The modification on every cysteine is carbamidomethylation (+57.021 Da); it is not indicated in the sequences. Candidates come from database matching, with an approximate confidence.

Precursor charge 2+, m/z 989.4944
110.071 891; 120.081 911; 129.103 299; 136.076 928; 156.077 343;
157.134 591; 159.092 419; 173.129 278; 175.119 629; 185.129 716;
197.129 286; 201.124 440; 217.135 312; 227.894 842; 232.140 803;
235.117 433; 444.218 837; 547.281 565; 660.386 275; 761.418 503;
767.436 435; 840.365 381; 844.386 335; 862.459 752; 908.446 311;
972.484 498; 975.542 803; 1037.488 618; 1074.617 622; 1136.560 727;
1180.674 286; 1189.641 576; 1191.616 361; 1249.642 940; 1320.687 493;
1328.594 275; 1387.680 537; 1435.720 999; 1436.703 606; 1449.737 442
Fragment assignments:
175.119  y1+
547.281  y5+
761.418  y7+
862.459  y8+
975.542  y9+
1074.617  y10+
1189.641  y11+
1320.687  y12+
1435.720  y13+
185.129  b2+
157.134  a2+
Top candidate: ALGSDVDMDVLTTLSLGDR - 99%
Mods: none
Mass error: +0.9 ppm
Matched intensity: 33%
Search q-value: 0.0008
Protein: Collagen alpha-2(VI) chain (COL6A2, P12110)
Organism: Homo sapiens
Precursor neutral mass: 1976.974 Da
Residues the ladder does not order: A1-L2, G3-V6, T13-L14, S15-D18

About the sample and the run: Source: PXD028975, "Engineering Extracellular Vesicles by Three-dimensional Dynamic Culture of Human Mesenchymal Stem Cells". Sample organism: Homo sapiens. Experimental condition: strain: primary bone marrow mesenchymal stem cells; material: extracellular vesicles from conditioned medium; treatment: 3D dynamic aggregate culture; medium: alpha-MEM with 10% EV-depleted fetal bovine serum; extract: PEG precipitation, S-trap digest, high pH reversed-phase fractionation. enzyme=trypsin. Instrument used: Q Exactive HF.